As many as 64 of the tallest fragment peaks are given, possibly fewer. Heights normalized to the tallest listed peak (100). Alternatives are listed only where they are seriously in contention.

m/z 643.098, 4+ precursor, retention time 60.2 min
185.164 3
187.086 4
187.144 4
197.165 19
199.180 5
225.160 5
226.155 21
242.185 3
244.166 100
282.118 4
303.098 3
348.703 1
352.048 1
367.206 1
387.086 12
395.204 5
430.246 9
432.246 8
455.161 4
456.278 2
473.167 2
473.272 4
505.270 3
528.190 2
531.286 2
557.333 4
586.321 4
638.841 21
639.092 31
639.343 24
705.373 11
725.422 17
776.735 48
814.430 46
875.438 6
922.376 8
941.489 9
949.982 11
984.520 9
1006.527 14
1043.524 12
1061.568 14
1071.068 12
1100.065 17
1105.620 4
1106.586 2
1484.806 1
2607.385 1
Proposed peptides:
1) KIVDQIRPDRQTLMWSATWPK (confidence 90%)
Modifications: none | Monoisotopic mass: 2568.3635 Da | Backbone bonds with an ion: 8 of 20 | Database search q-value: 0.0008 | Neutral mass: 2568.363 Da | Stretches of unproven order: V3-D4, Q5-M14, W15-S16, P20-K21
Marked peaks: 244.166 y2, 430.246 y3, 531.286 y4, 875.438 y7, 705.373 y17^3, 776.735 y19^3, 814.430 y20^3, 242.185 b2, 456.278 b4, 984.520 b16^2, 226.155 y2-H2O, 225.160 b2-NH3, 1061.568 b18-H2O^2, 638.841 precursor-NH3^4, 639.092 precursor-NH3^4 isotope, 639.343 precursor-NH3^4 2nd isotope

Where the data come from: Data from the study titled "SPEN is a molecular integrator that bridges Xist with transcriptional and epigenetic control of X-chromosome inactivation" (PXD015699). Sample species: Mus musculus. The sample: material: nuclear extract; extract: GFP-trap immunoprecipitate. Protein digestion was performed with trypsin. Which instrument and fragmentation? Q Exactive HF-X and HCD.